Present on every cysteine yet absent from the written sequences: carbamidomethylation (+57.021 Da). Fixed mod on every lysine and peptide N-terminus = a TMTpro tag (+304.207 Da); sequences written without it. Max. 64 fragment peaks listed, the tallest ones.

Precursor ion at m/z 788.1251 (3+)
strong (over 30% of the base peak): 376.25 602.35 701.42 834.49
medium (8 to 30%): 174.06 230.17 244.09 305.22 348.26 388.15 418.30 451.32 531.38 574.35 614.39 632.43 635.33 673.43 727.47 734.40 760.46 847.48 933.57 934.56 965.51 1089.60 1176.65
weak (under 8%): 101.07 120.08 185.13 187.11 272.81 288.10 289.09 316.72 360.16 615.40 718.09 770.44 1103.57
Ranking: {"LLTSDVQDIAQFLYK": 0.99}
Chemical formula: C97[13C]14H178N20[15N]4O31
Precursor error: +4.0 ppm
Cleavages seen: 9 of 14
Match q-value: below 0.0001
Protein match: Cytohesin-4 (Cyth4, Q80YW0)
Location: 88-102
Species: Mus musculus
Order not fixed by the main ion series: S4-D5, Q7-D8, I9-F12
Fragment annotation: {"y1+": 451.32, "y2+": 614.39, "y3+": 727.47, "b1+": 418.30, "b2+": 531.38, "b3+": 632.43, "b5+": 834.49, "b6+": 933.57, "b8+": 1176.65, "immonium Q": 101.07, "immonium F": 120.08, "cleaved tag": 305.22}

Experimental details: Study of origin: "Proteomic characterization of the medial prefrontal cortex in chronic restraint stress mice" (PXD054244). Organism: Mus musculus. For digestion, trypsin was used. Instrument of acquisition: Orbitrap Fusion Lumos.